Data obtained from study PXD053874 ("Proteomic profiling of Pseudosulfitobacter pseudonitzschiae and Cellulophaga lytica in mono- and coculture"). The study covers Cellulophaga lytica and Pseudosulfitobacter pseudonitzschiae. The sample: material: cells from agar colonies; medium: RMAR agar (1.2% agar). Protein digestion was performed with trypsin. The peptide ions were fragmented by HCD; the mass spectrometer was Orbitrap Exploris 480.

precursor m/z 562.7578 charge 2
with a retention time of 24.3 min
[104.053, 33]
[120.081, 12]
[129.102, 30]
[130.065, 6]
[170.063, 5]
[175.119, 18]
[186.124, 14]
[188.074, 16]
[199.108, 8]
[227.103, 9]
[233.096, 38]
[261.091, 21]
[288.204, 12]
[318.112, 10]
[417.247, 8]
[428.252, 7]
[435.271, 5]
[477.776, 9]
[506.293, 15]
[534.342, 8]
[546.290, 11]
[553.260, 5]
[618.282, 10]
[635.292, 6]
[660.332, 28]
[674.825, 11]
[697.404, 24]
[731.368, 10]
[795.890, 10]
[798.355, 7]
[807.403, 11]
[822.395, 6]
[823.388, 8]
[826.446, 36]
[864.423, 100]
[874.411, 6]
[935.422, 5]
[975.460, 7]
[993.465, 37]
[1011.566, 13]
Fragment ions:
175.119: y1
288.204: y2
417.247: y3
546.290: y4
660.332: y5
807.403: y6
864.423: y7
993.465: y8
261.091: b2
318.112: b3
975.460: y8-H2O
233.096: a2
104.053: Imm-M
120.081: Imm-F
Candidate: MEGFNEEIR
Probability correct: 99%
Calculated monoisotopic mass: 1123.4968 Da | Precursor mass error: +3.8 ppm | Backbone bonds with an ion: 8 of 8 | Taxon: Cellulophaga lytica | Neutral mass: 1123.501 Da